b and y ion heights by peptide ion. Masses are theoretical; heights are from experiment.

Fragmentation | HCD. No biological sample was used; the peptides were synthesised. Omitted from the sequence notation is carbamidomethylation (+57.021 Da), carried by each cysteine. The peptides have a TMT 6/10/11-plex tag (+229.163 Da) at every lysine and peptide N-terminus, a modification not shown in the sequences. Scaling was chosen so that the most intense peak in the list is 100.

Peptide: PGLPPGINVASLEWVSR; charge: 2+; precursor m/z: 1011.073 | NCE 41
175.119 15 y1
262.151 4 y2
361.219 3 y3
384.244 100 b2
497.328 49 b3
547.299 18 y4
594.381 3 b4
676.341 2 y5
714.386 1 y13^2
748.456 5 b6
762.912 2 y14^2
789.425 2 y6
861.540 3 b7
876.457 4 y7
947.495 6 y8
975.582 4 b8
1046.563 3 y9
1160.606 4 y10
1330.711 3 y12
1427.764 3 y13
1524.817 8 y14

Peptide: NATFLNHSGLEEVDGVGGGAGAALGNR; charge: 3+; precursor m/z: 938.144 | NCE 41
175.119 25 y1
289.162 4 y2
344.213 24 b1
346.183 13 y3
415.250 29 b2
459.267 11 y4
514.280 29 b7^2
516.298 59 b3
557.796 22 b8^2
586.307 33 b9^2
601.342 6 y6
642.849 13 b10^2
658.363 10 y7
663.366 81 b4
707.370 20 b11^2
729.400 6 y8
771.891 12 b12^2
776.450 59 b5
786.422 10 y9
843.443 12 y10
890.493 100 b6
900.465 42 y11
999.533 10 y12
1027.552 4 b7
1056.554 61 y13
1171.581 20 y14
1270.650 8 y15
1399.692 5 y16
1528.735 4 y17
1698.841 2 y19

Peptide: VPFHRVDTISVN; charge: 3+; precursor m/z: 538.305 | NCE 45
133.061 100 y1
232.129 7 y2
329.239 79 b1
355.713 5 b4^2
426.291 1 b2
433.764 13 b5^2
483.298 3 b6^2
540.811 87 b7^2
573.360 16 b3
591.335 20 b8^2
647.877 6 b9^2
691.393 2 b10^2
710.419 5 b4
1080.615 2 b7
1181.663 2 b8

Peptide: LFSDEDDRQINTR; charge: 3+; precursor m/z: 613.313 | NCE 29
175.119 6 y1
343.254 4 b1
390.210 2 y3
394.230 22 y6^2
451.744 100 y7^2
490.323 3 b2
503.294 2 y4
509.257 9 y8^2
573.779 43 y9^2
577.355 3 b3
604.293 5 b8^2
631.352 5 y5
668.323 3 b9^2
692.382 23 b4
724.865 4 b10^2
748.342 6 y12^2
781.886 6 b11^2
821.424 4 b5
832.410 6 b12^2
936.451 36 b6
1051.478 7 b7

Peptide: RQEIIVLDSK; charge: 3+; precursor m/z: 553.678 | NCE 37
193.639 2 b1^2
257.669 5 b2^2
322.190 90 b3^2
346.213 1 y4^2
376.276 23 y1
378.732 57 b4^2
386.271 4 b1
435.274 93 b5^2
463.308 100 y2
484.808 67 b6^2
514.330 1 b2
541.350 17 b7^2
578.335 97 y3
598.864 43 b8^2
642.380 5 b9^2
643.372 17 b3
691.419 75 y4
756.457 25 b4
790.487 35 y5
869.541 28 b5
903.571 8 y6
968.609 15 b6
1016.655 3 y7
1081.693 2 b7
1196.720 5 b8